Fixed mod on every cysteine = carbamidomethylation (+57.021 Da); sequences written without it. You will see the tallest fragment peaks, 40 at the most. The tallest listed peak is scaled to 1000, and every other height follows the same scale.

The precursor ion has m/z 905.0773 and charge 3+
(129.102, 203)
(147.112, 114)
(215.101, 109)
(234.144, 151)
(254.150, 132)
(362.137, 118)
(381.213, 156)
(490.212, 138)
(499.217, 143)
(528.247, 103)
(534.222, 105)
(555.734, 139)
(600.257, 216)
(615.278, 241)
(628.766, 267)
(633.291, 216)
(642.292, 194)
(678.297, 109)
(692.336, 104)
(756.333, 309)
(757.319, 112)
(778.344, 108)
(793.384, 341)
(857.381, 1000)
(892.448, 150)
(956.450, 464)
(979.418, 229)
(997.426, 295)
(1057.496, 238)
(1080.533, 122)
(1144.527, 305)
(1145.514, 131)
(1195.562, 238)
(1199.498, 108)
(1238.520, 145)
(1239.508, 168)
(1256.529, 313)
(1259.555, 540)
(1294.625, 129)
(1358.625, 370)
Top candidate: ATVM(+15.99)DVYNSMAGVVDSTVTNNM(+15.99)FSK
Probability: 0.99
Mods: oxidation on M4 and oxidation on M22 | Formula: C113H181N29O42S3 | Theoretical neutral mass: 2712.2081 Da | Mass error: +0.7 ppm | Share of listed intensity explained: 86% | Bonds covered: 18 of 24 | Precursor neutral mass: 2712.210 Da
Annotation:
(129.102, 203) <y1-18>
(147.112, 114) <y1>
(215.101, 109) <internal-DV>
(234.144, 151) <y2>
(254.150, 132) <b3-18>
(362.137, 118) <internal-VM(+15.99)D>
(381.213, 156) <y3>
(490.212, 138) <n/a>
(499.217, 143) <n/a>
(528.247, 103) <y4>
(534.222, 105) <b5>
(555.734, 139) <n/a>
(600.257, 216) <n/a>
(615.278, 241) <b6-18>
(628.766, 267) <n/a>
(633.291, 216) <b6>
(642.292, 194) <y5>
(678.297, 109) <n/a>
(692.336, 104) <y6-64>
(756.333, 309) <y6>
(757.319, 112) <n/a>
(778.344, 108) <b7-18>
(793.384, 341) <y15^2+>
(857.381, 1000) <y7>
(892.448, 150) <y8-64>
(956.450, 464) <y8>
(979.418, 229) <b9-18>
(997.426, 295) <b9>
(1057.496, 238) <y9>
(1080.533, 122) <y10-64>
(1144.527, 305) <y10>
(1145.514, 131) <n/a>
(1195.562, 238) <y11-64>
(1199.498, 108) <b11>
(1238.520, 145) <b12-18>
(1239.508, 168) <b12-17>
(1256.529, 313) <b12>
(1259.555, 540) <y11>
(1294.625, 129) <y12-64>
(1358.625, 370) <y12>

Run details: The protease here was trypsin. Peptide fragmentation: HCD.